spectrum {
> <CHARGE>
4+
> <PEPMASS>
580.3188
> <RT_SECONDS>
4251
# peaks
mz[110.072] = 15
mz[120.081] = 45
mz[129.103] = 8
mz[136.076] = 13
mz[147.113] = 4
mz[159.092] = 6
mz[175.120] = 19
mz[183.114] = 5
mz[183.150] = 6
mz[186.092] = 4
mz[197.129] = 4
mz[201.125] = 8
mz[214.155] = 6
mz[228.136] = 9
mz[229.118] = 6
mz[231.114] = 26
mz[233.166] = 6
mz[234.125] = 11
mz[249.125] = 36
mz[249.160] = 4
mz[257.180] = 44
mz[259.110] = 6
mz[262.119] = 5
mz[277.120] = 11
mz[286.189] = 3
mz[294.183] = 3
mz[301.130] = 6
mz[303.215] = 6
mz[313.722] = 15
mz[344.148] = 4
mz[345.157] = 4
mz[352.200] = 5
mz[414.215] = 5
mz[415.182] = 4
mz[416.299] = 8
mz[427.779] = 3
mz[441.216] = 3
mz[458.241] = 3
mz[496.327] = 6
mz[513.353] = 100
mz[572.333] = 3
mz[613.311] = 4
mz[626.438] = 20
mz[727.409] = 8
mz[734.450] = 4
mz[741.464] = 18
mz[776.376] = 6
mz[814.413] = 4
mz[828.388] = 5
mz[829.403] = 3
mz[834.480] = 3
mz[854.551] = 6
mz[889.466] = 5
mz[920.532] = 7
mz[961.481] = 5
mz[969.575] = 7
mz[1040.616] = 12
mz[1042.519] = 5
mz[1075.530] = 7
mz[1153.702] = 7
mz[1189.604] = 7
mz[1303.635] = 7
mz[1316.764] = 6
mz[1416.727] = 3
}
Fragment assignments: 175.120 (y1), 303.215 (y2), 416.299 (y3), 513.353 (y4), 257.180 (y4^2), 626.438 (y5), 313.722 (y5^2), 741.464 (y6), 854.551 (y7), 427.779 (y7^2), 969.575 (y8), 1040.616 (y9), 1153.702 (y10), 1316.764 (y11), 727.409 (y12^2), 834.480 (y14^2), 277.120 (b2), 286.189 (y2-17), 496.327 (y4-17), 259.110 (b2-18), 249.125 (a2), 201.125 (DL-28 internal), 228.136 (IN internal), 229.118 (DL internal), 234.125 (NF-28 internal), 262.119 (NF internal), 301.130 (HY internal), 344.148 (DLD internal), 352.200 (TLH internal), 414.215 (LHY internal), 415.182 (ADLD internal), 110.072 (immonium H), 120.081 (immonium F), 136.076 (immonium Y)
Putative peptide: EFINFTLHYIADLDIPIKR, secure
Chemical formula: C110H168N26O29; Theoretical neutral mass: 2317.2471 Da; Precursor mass error: -0.4 ppm; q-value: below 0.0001

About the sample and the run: Digestion protease: trypsin. Which fragmentation method? HCD.